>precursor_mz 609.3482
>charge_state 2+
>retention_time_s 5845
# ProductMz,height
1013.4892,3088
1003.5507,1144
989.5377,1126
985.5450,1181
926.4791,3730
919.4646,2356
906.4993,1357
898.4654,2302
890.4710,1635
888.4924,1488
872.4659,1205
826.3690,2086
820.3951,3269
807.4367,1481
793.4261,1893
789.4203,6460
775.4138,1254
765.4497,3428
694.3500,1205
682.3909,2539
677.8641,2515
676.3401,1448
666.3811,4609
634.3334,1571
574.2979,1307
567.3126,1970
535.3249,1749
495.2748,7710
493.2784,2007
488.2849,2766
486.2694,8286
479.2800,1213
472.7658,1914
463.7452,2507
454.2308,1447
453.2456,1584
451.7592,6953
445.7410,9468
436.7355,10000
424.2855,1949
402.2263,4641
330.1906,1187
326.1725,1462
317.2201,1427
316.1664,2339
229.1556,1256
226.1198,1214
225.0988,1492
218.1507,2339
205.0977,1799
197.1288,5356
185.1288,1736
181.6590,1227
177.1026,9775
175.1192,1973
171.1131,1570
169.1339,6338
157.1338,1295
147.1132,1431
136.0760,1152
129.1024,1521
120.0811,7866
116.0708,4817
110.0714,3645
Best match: VPVEQLVHSLP [very high, 98%]
Modified residues: none
Elemental formula: C56H92N14O16
Calculated monoisotopic mass: 1216.6816 Da
Error: +0.2 ppm
Source protein: Coproheme decarboxylase (chdC, P9WL45)
Residues: 221-231
Observed mass: 1216.682 Da
Fragment assignments: 486.2694: b(9)-H2O^2+ | 495.2748: b(9)^2+ | 451.7592: b(8)^2+ | 169.1339: a(2) | 197.1288: b(2) | 116.0708: y(1) | 666.3811: b(6) | 110.0714: Imm-H | 765.4497: b(7) | 567.3126: int(PVEQL) | 453.2456: y(4) | 326.1725: int(PVE) | 454.2308: int(PVEQ) | 229.1556: y(2) | 1003.5507: y(9)-H2O | 989.5377: b(9)
Likely also present: GFDSEFFAVAK [z=2] - 147.1132: y(1) | 205.0977: b(2) | 218.1507: y(2) | 317.2201: y(3) | 535.3249: y(5) | 682.3909: y(6) | 898.4654: y(8) | 1013.4892: y(9)

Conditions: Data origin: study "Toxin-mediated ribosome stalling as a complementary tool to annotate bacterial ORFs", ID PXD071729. The sample was taken from Mycobacterium tuberculosis H37Rv. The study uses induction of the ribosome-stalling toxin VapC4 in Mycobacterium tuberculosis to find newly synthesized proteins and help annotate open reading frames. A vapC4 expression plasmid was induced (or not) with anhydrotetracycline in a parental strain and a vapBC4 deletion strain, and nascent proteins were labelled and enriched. Proteins were digested with trypsin. Instrument of acquisition: Orbitrap Eclipse.